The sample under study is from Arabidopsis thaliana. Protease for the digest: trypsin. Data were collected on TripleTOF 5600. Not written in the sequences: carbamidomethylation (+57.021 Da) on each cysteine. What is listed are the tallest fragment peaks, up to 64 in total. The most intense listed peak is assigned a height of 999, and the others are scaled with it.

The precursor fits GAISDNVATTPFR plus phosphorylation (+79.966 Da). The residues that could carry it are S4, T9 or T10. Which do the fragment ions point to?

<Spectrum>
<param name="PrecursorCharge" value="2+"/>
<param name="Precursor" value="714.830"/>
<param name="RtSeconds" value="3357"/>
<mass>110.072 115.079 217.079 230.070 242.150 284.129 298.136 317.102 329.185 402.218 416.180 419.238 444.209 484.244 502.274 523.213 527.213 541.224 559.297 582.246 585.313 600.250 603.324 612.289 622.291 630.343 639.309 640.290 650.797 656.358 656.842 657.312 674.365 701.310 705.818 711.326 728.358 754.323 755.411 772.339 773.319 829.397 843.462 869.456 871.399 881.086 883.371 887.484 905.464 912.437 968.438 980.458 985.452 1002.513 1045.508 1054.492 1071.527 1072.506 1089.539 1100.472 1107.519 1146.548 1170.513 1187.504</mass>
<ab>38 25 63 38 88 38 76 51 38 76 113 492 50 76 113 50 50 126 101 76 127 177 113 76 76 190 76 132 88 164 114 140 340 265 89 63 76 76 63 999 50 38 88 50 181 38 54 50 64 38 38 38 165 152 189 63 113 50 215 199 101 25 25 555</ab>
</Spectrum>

The modification is assigned to T10: GAISDNVATT[Phospho]PFR. Judged by y4 at 600.250 and b9 at 829.397, the fit is to T10 and not to T9. The ions y5 at 701.310, y6 at 772.339 and y9 at 1100.472 fit T10 and not S4.

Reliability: 99%
Peak identities:
ion	m/z
y3	419.238
y4	600.250
y5	701.310
y6	772.339
y7	871.399
y8	985.452
y9	1100.472
y10	1187.504
y11(2+)	650.797
b3	242.150
b4	329.185
b5	444.209
b7	657.312
b8	728.358
b9	829.397
y3-NH3	402.218
y4-H3PO4	502.274
y4-H2O	582.246
y5-H3PO4	603.324
y6-H3PO4	674.365
y6-H2O	754.323
y8-H3PO4	887.484
y8-NH3	968.438
y9-H3PO4	1002.513
y10-H3PO4	1089.539
b6-NH3	541.224
b7-H2O	639.309
b7-NH3	640.290
b8-NH3	711.326
b10-H3PO4	912.437
p-H2O(2+)	705.818